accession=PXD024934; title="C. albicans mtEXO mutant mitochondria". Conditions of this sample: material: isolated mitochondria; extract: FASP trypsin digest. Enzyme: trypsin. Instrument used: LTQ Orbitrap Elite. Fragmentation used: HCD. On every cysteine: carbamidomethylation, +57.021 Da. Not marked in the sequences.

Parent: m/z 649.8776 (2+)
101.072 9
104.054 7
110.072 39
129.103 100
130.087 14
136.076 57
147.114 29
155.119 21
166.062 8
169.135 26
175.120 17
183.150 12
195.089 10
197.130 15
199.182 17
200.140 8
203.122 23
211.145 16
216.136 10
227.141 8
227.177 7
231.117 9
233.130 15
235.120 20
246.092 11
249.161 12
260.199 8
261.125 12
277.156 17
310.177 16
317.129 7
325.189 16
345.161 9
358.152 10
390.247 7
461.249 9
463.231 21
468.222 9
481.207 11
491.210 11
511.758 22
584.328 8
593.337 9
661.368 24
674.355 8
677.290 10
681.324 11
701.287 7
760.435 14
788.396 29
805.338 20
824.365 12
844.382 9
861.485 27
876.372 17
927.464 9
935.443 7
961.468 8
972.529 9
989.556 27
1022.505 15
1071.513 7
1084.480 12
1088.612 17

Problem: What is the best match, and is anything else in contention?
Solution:
- IPVQTVSISAQR	99%

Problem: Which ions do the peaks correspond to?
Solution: immonium Q (101.072), y1 (175.120), a2 (183.150), b2 (211.145), y4 (461.249), y11-H2O 2+ (584.328), y11 2+ (593.337), y6 (661.368), y7 (760.435), y8 (861.485), y10 (1088.612)
Likely interfering peptide: LLYGHLDDPHNQEIER (3+, m/z 650.33): b2 (227.177), y5 (674.355), y6 (788.396), b8 (927.464), y8 (1022.505)